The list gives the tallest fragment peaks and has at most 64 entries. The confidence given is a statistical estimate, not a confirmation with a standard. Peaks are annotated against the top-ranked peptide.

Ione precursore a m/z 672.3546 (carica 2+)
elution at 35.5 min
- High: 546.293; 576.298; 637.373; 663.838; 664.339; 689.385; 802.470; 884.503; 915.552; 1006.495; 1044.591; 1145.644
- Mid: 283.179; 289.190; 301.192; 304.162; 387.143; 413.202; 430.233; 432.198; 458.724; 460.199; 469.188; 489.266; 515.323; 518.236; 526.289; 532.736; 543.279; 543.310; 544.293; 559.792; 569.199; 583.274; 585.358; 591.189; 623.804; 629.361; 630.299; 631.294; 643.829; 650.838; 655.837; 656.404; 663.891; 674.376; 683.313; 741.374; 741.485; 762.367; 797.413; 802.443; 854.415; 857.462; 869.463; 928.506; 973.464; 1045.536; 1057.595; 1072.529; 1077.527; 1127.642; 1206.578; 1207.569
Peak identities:
884.503: y8
460.199: b3 +RC(pam)E
741.374: b6 +PIA
973.464: b8 +MT
1072.529: b9 +V
663.838: prec-17(2+)
664.339: prec-17(2+) M+1
Peptide: RC(pam)EPIAMTVPR (prob. 0.99)
Modified residues: propionamide on C2
Precursor error: +7.2 ppm
Intensity explained: 15%
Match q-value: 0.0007
From protein: Coronin-1A (CORO1A, P31146)
Residues: 344-354
Taxon: Homo sapiens
Probably co-isolated: AKTELLLSAEAAK (2+), giving y3 289.190, b4 430.233, y5 489.266, y6 576.298, b6 656.404, y7 689.385, y8 802.470, y9 915.552, y10 1044.591, b11 1127.642, y11 1145.644

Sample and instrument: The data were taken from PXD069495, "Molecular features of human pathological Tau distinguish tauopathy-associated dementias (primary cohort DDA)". The sample was obtained from Homo sapiens. The peptides come from proteins digested with trypsin. What were the spectra measured on? timsTOF Pro.